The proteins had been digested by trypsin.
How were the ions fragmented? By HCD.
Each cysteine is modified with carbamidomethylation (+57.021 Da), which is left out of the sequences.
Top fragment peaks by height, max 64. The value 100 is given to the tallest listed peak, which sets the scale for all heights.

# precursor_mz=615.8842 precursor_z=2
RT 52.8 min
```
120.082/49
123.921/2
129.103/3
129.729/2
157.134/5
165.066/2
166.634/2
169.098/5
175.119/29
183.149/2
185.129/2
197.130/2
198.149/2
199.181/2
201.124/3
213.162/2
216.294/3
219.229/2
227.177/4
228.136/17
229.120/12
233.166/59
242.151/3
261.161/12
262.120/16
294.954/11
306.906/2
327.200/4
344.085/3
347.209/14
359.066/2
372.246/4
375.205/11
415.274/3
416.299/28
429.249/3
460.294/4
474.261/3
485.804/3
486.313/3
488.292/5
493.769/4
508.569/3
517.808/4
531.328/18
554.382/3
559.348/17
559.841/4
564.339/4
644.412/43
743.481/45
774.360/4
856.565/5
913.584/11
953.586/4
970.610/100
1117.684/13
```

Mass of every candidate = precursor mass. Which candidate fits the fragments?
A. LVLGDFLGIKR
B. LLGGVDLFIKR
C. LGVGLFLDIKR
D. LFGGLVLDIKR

Candidate D: LFGGLVLDIKR. Tally of matched b and y ions: 5 for A, 5 for B, 7 for C and 15 for D.

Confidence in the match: confident
Peak identities: imm. F at 120.08 | y1+ at 175.12 | LD-CO internal at 201.12 | LV internal at 213.16 | GGL internal at 228.14 | LD internal at 229.12 | a2+ at 233.17 | b2+ at 261.16 | FGG internal at 262.12 | a4+ at 347.21 | y6++ at 372.25 | b4+ at 375.21 | y3+ at 416.30 | a5+ at 460.29 | y9++ at 485.80 | b5+ at 488.29 | y4+ at 531.33 | y10++ at 559.35 | y5+ at 644.41 | y6+ at 743.48 | y7+ at 856.57 | y8+ at 913.58 | y9-NH3+ at 953.59 | y9+ at 970.61 | y10+ at 1117.68